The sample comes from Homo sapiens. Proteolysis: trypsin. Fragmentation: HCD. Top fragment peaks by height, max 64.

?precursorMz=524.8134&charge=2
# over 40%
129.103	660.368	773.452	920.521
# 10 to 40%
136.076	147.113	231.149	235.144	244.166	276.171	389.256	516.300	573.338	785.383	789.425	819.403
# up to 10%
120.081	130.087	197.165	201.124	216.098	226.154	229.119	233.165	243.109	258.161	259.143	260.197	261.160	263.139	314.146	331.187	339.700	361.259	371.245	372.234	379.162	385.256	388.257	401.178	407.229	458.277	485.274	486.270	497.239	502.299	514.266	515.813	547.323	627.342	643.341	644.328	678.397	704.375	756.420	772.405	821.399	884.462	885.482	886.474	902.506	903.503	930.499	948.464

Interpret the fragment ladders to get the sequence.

For the precursor at m/z 524.8134 in charge state 2+, the neutral mass is 1047.612 Da.

y-ion series, C-terminus onward, starting at 19.018 (water plus a proton):
y1 147.113: +128.095 = K
y2 260.197: +113.084 = L/I
y3 388.257: +128.060 = Q
y4 502.299: +114.042 = N
y5 573.338: +71.039 = A
y6 660.368: +87.030 = S
y7 773.452: +113.084 = L/I
y8 920.521: +147.069 = F
Gap from the last y ion to MH+: 128.10 = K

b ladder, read from the N-terminal end, beginning with a proton (1.007):
b2 276.171: +275.164 = a gap, perhaps F + K
b3 389.256: +113.085 = L/I
b5 547.323: +158.067 = a gap, perhaps A + S, or G + T
b7 789.425: +242.102 = a gap, perhaps N + Q
b8 902.506: +113.081 = L/I
Going from the last b ion to the whole peptide (MH+ minus water): 128.10 = K

This spectrum was matched to KFISANQLK, which has a computed mass of 1047.608 Da. The masses do not tell L from I, so that choice is not read from the ladders.

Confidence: almost certain
Assignments: immonium F = 120.081; y1-H2O = 129.103; y1-NH3 = 130.087; y1 = 147.113; IS internal = 201.124; FI-CO internal = 233.165; NQ internal = 243.109; b2-H2O = 258.161; b2-NH3 = 259.143; y2 = 260.197; FI internal = 261.160; b2 = 276.171; ANQ internal = 314.146; b6(2+) = 331.187; a3 = 361.259; b3-H2O = 371.245; y3 = 388.257; b3 = 389.256; SANQ internal = 401.178; b4-H2O = 458.277; y4-NH3 = 485.274; y4 = 502.299; precursor-NH3(2+) = 516.300; b5 = 547.323; y5 = 573.338; y6-NH3 = 643.341; y6 = 660.368; y7-NH3 = 756.420; b7-NH3 = 772.405; y7 = 773.452; b7 = 789.425; b8-NH3 = 885.482; b8 = 902.506; y8 = 920.521